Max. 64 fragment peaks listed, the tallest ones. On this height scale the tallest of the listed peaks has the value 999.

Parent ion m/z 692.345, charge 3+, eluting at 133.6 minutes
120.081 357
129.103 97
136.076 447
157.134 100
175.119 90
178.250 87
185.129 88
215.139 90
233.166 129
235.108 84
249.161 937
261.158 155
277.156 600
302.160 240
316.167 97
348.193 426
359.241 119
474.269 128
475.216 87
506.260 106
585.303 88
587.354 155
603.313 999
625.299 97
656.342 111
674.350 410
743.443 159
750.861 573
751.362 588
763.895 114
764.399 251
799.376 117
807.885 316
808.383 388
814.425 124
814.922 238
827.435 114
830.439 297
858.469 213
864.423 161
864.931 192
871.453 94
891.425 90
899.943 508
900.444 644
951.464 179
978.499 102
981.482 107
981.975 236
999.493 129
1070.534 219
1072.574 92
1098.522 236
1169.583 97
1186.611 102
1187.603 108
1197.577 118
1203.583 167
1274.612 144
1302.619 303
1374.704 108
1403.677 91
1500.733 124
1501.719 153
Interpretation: none found
Precursor neutral mass: 2074.013 Da

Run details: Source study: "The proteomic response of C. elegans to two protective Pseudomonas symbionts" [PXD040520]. The sample material stems from Caenorhabditis elegans. Conditions of this sample: material: whole body; genotype: wild type; treatment: Escherichia coli OP50 (control); time: 12 h post L4 (young adult); medium: peptone-free medium plates. The sample was digested using trypsin. Instrument used: Orbitrap Fusion Lumos. Fragmentation used: HCD.